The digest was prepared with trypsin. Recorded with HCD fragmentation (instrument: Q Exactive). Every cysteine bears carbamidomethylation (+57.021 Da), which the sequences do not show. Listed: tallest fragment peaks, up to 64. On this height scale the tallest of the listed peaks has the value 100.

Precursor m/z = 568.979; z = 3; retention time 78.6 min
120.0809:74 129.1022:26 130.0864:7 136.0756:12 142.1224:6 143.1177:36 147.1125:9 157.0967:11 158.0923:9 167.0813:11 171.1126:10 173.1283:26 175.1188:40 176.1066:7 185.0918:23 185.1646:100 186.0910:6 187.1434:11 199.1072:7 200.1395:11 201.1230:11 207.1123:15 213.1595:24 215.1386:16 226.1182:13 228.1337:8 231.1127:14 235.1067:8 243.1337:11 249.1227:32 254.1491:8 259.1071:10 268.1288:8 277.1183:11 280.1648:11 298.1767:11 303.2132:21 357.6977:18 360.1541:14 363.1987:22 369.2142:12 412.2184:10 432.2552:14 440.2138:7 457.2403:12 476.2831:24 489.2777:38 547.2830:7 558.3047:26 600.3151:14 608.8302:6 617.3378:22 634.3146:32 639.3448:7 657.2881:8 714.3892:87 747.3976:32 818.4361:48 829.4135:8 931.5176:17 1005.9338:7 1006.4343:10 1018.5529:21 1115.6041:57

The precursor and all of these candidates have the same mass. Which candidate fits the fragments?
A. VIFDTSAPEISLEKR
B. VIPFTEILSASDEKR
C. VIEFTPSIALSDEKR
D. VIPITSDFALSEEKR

Answer: C
Totals of matched b and y ions: 4 for A, 7 for B, 13 for C and 4 for D.

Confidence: very strong
Marked peaks:
185.16	a2
120.08	immonium F
1115.60	y10
818.44	y7
175.12	y1
747.40	y6
634.31	y5
249.12	int. FT
558.30	y10(2+)
173.13	int. SI-28
213.16	b2
185.09	int. PS
303.21	y2
1018.55	y9
931.52	y8
215.14	int. IE-28
432.26	y3
231.11	int. FT-18
600.32	y11-17(2+)
369.21	int. PSIA
277.12	int. EF
167.08	int. PS-18
201.12	int. SI
243.13	int. IE
280.16	int. PSI-18
157.10	int. PS-28
298.18	int. PSI
171.11	int. TP-28
259.11	int. EF-18
158.09	y1-17
199.11	int. TP
547.28	y4
608.83	y11(2+)